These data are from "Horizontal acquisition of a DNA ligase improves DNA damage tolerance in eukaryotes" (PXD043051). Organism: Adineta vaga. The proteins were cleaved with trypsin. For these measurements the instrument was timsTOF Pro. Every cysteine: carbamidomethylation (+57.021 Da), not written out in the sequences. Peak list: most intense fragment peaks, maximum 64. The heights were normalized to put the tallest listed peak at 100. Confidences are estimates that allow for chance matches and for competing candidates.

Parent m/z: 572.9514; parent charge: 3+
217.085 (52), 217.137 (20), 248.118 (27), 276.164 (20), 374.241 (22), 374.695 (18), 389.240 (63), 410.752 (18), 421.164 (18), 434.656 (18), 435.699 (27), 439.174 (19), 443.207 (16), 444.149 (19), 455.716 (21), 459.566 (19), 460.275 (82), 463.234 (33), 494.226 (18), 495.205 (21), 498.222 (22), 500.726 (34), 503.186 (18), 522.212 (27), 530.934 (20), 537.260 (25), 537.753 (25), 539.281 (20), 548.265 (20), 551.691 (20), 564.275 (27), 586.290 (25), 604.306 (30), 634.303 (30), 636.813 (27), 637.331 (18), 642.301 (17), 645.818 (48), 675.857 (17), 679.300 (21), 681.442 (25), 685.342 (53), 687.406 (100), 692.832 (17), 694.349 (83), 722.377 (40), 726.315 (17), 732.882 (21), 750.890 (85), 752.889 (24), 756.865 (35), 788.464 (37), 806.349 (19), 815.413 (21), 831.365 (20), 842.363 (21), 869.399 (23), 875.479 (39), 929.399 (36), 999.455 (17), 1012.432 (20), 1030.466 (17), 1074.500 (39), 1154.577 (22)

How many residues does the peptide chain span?
It contains 15 residues.

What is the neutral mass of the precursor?
1715.832 Da, i.e. (m/z − 1.00728) × 3.

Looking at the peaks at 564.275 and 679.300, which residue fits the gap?
Subtraction gives 115.025, which matches the residue mass of aspartate (D) (115.027).

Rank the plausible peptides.
SELPHDYSTLNALEK - 99%

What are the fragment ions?
* 389.240 = y3
* 460.275 = y4
* 687.406 = y6
* 788.464 = y7
* 875.479 = y8
* 645.818 = y11++
* 694.349 = y12++
* 463.234 = y12+++
* 750.890 = y13++
* 815.413 = y14++
* 217.085 = b2
* 564.275 = b5
* 679.300 = b6
* 842.363 = b7
* 929.399 = b8
* 1030.466 = b9
* 636.813 = y11-H2O++
* 685.342 = y12-H2O++
* 1012.432 = b9-H2O
* 503.186 = int HDYS